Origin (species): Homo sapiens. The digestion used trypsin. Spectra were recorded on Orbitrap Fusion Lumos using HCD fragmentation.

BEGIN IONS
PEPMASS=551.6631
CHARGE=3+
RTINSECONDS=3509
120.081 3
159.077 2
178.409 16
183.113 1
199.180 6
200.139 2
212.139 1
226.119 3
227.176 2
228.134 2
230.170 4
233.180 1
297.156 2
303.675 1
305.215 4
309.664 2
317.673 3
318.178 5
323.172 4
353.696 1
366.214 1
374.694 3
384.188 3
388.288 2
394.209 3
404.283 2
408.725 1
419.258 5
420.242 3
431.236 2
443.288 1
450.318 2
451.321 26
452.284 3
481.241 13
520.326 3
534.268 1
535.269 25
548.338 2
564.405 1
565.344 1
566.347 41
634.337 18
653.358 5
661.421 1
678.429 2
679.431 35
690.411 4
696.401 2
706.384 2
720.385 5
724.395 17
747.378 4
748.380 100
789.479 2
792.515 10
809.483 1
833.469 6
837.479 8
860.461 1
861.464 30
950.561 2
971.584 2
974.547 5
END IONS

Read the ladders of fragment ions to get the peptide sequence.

The precursor ion at m/z 551.6631 carries charge 3+, so its neutral mass is 1651.967 Da.

y series (read from the C-terminus; start 19.018, water plus a proton):
y1 451.321: +432.303 = K(+304.21)
y2 566.347: +115.026 = D
y3 679.431: +113.084 = L/I
y4 792.515: +113.084 = L/I
Subtract the last y ion from the whole peptide (MH+): 860.46 = an unassigned stretch

b series, N-terminal end first, starting from the mass of a proton (1.007):
b1 420.242: +419.235 = D with the terminal +304.21
b2 535.269: +115.027 = D
b3 634.337: +99.068 = V
b4 748.380: +114.043 = N
b5 861.464: +113.084 = L/I
b6 974.547: +113.083 = L/I
Beyond the last b ion, up to the whole peptide (MH+, less water): 660.42 = an unassigned stretch

Assigned peptide [+304.2071]-DDVNILLDK[+304.2071], theoretical mass 1651.964 Da. The steps do not tell L from I, so the letters chosen there are not shown by the ladders.

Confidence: near certain
Interpreted peaks: 451.321: y1 | 566.347: y2 | 679.431: y3 | 792.515: y4 | 420.242: b1 | 535.269: b2 | 634.337: b3 | 748.380: b4 | 861.464: b5 | 974.547: b6 | 548.338: y2-H2O | 661.421: y3-H2O | 720.385: a4 | 833.469: a5 | 199.180: int. IL-CO | 200.139: int. NI-CO | 227.176: int. IL | 228.134: int. NI | 305.215: whole tag